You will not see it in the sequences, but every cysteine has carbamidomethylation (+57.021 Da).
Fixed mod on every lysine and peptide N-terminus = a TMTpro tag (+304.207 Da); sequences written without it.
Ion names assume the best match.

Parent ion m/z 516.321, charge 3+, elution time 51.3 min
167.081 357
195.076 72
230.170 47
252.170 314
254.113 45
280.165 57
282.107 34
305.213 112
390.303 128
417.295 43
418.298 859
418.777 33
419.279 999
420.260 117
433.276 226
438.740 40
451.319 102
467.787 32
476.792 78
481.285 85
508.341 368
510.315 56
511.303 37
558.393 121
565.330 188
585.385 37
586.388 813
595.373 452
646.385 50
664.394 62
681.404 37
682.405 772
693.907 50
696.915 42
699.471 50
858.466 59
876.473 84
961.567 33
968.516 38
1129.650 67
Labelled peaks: y1 (451.319), y2 (508.341), y3 (595.373), y4 (682.405), y7 (961.567), y7(2+) (481.285), y9 (1129.650), y9(2+) (565.330), b1 (418.298), b3 (586.388), b4 (699.471), y4-18 (664.394), a1 (390.303), a3 (558.393), parent-18(3+) (510.315), S[Dehydrated]P internal (167.081), S[Dehydrated]PS internal (254.113), LS[Dehydrated]P internal (280.165), cleaved tag (305.213)
Peptide call: IPALS[Dehydrated]PSSGK
P(correct): 0.80
Other contenders: IPALSPS[Dehydrated]SGK, probability 0.05
Too few site-determining ions to place the modification firmly.
Organism: Homo sapiens; Neutral mass: 1545.941 Da

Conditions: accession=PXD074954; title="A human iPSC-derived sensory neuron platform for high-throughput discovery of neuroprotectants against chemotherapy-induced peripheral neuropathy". Sample: Homo sapiens. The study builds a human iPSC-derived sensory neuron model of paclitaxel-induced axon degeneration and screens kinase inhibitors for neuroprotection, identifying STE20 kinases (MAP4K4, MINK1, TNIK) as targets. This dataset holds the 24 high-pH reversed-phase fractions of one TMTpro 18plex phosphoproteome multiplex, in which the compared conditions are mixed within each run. Experimental condition: run type: fraction series; extract: Fe-NTA phosphopeptide enrichment; fraction: 23. The peptides result from digestion with trypsin. Measured on Orbitrap Ascend (HCD).